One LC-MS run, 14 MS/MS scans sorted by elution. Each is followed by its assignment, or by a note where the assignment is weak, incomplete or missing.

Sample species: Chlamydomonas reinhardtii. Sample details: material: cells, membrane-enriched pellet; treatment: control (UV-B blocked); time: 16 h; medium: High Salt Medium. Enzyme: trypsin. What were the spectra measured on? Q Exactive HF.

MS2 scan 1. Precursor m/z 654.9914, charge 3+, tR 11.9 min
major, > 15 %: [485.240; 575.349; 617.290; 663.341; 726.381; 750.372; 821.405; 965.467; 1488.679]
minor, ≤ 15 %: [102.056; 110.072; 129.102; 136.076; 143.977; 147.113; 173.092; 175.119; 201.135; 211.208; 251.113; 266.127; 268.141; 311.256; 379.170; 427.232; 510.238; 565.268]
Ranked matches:
  RAEQLGAAGGSGSASGSSLSGR (good, 90%)
Interpreted peaks:
y9: 821.41
y8: 750.37
b7: 726.38
y11: 965.47
y7: 663.34
b4: 485.24
y1: 175.12
imm. E: 102.06

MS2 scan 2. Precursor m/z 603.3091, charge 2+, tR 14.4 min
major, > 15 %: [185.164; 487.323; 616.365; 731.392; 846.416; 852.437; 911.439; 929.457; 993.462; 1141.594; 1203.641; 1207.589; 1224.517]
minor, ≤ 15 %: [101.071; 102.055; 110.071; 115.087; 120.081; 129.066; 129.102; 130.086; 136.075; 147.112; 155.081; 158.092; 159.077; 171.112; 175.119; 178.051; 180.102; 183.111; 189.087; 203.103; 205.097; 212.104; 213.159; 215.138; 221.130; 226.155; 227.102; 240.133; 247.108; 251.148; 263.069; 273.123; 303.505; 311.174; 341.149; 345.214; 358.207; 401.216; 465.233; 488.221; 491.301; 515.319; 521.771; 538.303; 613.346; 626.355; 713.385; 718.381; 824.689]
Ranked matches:
  VIM[Oxidation]DDTGLTPK (firm, 99%)
Interpreted peaks:
y9-CH4SO: 929.46
y9: 993.46
y8: 846.42
a2: 185.16
y6: 616.37
y7: 731.39
y3: 345.21
y7-H2O: 713.39
y1-H2O: 129.10
y5: 515.32
b2: 213.16
y9-H2O²⁺: 488.22
y1: 147.11
y2-H2O: 226.16
y1-NH3: 130.09

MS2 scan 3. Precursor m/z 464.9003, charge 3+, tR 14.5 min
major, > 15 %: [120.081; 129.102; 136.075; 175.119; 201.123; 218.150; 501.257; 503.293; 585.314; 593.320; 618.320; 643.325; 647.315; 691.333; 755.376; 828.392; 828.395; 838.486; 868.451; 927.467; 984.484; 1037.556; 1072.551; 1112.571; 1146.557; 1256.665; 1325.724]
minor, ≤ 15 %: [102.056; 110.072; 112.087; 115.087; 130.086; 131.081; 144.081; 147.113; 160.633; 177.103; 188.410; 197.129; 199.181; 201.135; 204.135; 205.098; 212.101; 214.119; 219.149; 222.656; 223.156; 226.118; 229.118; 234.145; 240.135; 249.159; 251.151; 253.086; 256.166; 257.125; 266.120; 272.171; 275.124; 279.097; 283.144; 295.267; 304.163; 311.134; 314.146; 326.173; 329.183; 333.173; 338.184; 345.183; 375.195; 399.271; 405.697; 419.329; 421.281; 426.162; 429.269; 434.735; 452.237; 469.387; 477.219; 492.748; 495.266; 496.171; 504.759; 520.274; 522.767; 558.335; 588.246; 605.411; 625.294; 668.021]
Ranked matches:
  VFYDLHDAREK (firm, 99%)
Interpreted peaks:
y6: 755.38
y5: 618.32
y1-H2O: 129.10
imm. F: 120.08
y9: 1146.56
y4: 503.29
y10²⁺: 647.32
imm. Y: 136.08
imm. H: 110.07
y1: 147.11
y7²⁺: 434.74
a2: 219.15
y1-NH3: 130.09
imm. E: 102.06
imm. R-NH3: 112.09

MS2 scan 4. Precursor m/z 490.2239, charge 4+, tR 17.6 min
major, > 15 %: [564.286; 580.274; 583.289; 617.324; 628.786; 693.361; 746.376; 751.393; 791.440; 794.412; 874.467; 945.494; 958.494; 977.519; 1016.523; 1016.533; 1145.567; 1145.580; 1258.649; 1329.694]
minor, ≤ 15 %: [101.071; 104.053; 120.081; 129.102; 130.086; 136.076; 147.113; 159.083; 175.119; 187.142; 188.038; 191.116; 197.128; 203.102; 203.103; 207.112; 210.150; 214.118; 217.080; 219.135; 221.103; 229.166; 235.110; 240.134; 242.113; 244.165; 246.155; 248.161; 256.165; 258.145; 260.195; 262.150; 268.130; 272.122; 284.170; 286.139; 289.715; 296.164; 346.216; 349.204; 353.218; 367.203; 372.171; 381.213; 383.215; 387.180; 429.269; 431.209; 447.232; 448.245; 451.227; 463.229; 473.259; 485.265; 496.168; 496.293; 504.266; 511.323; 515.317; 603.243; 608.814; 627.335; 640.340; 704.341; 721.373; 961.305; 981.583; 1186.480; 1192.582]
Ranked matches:
  VPGM[Oxidation]SDVPHAYDELM[Oxidation]HK (good, 90%)
Interpreted peaks:
y9²⁺: 580.27
y10²⁺: 628.79
imm. Y: 136.08
y1-H2O: 129.10
b6: 603.24
y3: 431.21
y1: 147.11
y9³⁺: 387.18
y2: 284.17
b2: 197.13
y1-NH3: 130.09
imm. M: 104.05

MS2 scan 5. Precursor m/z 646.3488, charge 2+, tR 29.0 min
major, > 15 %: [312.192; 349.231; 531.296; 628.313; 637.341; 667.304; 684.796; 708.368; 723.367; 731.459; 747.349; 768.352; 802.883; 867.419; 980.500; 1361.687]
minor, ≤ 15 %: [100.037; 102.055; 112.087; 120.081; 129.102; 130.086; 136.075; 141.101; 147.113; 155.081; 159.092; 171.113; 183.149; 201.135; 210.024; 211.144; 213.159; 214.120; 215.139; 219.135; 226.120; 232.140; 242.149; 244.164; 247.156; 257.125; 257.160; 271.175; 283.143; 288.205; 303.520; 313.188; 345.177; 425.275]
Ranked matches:
  TPIIVTGNDFSK (good, 90%)
Interpreted peaks:
y8: 867.42
y9: 980.50
y6: 667.30
y7: 768.35
p-H2O²⁺: 637.34
b3: 312.19
b4: 425.28
y1-H2O: 129.10
a2: 171.11
y1: 147.11
imm. F: 120.08
y1-NH3: 130.09

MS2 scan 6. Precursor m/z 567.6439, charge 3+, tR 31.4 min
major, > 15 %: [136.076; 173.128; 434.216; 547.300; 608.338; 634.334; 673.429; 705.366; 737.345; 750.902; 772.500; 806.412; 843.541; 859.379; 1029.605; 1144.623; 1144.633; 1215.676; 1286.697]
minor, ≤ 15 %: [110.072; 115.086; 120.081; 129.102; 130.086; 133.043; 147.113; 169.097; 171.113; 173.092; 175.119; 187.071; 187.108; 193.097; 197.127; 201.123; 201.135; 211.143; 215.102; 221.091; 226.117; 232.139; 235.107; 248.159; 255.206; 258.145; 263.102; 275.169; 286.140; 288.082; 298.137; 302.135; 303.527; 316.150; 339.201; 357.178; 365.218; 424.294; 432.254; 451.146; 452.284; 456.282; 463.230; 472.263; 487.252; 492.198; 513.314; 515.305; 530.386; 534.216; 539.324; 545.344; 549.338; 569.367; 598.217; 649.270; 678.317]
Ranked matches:
  TVDVAADGEAVKLTVGR (firm, 99%)
Interpreted peaks:
y13: 1286.70
y10: 1029.61
y12: 1215.68
a2: 173.13
y8: 843.54
y7: 772.50
y6: 673.43
y15²⁺: 750.90
y11: 1144.63
y12²⁺: 608.34
y4: 432.25
y5: 545.34
b2: 201.12
b3: 316.15
internal TVG: 258.15
y10²⁺: 515.31
internal DVA: 286.14
internal DVAA: 357.18
y1: 175.12
b3-H2O: 298.14
y2: 232.14
Probably co-isolated: YGDDFDGQTASLC[Carbamidomethyl]VR (3+, m/z 568.58): b2 221.09, y3 434.22, b4 451.15, y4 547.30, b5 598.22, y5 634.33, y6 705.37

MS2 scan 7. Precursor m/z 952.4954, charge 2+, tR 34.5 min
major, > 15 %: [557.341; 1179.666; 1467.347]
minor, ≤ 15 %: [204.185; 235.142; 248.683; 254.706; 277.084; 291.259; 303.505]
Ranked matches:
  YSEM[Oxidation]VVPILSPDPAKNK (tentative, 60%)
Interpreted peaks:
y11: 1179.67
y5: 557.34
internal EM[Oxidation]: 277.08

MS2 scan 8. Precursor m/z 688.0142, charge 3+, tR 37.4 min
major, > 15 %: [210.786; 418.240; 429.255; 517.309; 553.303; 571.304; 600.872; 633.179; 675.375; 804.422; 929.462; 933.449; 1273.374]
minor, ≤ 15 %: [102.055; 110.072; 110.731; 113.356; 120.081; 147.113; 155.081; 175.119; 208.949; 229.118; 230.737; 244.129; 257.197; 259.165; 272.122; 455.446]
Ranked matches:
  DKLAAATEETVEESAVATAR (good, 90%)
Interpreted peaks:
y8: 804.42
b9: 929.46
y7: 675.38
y5: 517.31
b6-NH3: 553.30
y4: 418.24
y1: 175.12
b2: 244.13
internal VE: 229.12
imm. E: 102.06

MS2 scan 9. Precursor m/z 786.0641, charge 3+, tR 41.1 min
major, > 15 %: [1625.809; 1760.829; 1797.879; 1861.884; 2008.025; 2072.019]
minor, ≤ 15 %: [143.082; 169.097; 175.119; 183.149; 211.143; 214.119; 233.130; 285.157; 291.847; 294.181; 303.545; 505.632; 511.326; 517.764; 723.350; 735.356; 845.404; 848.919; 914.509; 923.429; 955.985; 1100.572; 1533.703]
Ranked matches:
  AAAAPLTAGVPASDREQWLM[Oxidation]ER (good, 90%)
Interpreted peaks:
y18-CH4SO: 2008.03
y18: 2072.02
y16: 1861.88
y16-CH4SO: 1797.88
y15: 1760.83
y14-CH4SO: 1625.81
y12: 1533.70
y14²⁺: 845.40
b3: 214.12
b4: 285.16
b2: 143.08
y1: 175.12

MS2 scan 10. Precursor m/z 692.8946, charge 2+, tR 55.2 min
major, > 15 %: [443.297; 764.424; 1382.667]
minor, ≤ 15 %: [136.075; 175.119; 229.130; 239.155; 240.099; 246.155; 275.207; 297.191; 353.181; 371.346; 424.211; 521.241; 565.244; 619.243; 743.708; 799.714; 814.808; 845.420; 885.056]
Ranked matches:
  [Gln->pyro-Glu]-QQLETFLVPAKK (good, 90%)
Interpreted peaks:
y4: 443.30
b3: 353.18
b2: 240.10
y2: 275.21

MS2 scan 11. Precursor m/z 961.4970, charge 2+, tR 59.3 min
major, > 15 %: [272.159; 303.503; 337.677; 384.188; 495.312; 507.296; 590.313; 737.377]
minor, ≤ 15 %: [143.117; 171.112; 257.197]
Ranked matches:
  AVTAGTAGDTLQVFNLDTK (tentative, 60%)
Interpreted peaks:
y6: 737.38
y5: 590.31
b3: 272.16
b2: 171.11
a2: 143.12

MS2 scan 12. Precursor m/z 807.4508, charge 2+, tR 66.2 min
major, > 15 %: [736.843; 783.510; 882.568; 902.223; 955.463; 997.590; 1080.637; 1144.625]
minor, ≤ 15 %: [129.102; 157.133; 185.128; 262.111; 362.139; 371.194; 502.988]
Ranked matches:
  LAADVM[Oxidation]DVPTLIIAR (good, 90%)
Interpreted peaks:
y7: 783.51
y10-CH4SO: 1080.64
y9: 997.59
y10: 1144.63
y8: 882.57
b4: 371.19
b2: 185.13
a2: 157.13

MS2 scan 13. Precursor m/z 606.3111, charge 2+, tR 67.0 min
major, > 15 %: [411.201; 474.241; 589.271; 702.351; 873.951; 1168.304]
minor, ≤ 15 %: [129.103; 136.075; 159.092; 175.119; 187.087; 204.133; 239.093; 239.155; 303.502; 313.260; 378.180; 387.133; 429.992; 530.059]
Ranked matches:
  [Gln->pyro-Glu]-QIWVIDGQNR (firm, 99%)
Interpreted peaks:
y6: 702.35
y4: 474.24
y5: 589.27
b3: 411.20
imm. W: 159.09
y1: 175.12

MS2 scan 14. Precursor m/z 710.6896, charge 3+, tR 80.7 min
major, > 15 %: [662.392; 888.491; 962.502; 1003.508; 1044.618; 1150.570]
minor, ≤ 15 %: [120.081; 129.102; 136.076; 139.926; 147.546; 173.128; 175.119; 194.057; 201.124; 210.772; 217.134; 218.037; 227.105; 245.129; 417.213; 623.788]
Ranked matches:
  SLEPFYDKFDPEFVQLR (good, 90%)
Interpreted peaks:
y7: 888.49
y9: 1150.57
y8: 1003.51
y5: 662.39
a2: 173.13
b2: 201.12
internal PF-CO: 217.13
internal PF: 245.13
y1: 175.12
imm. F: 120.08
imm. Y: 136.08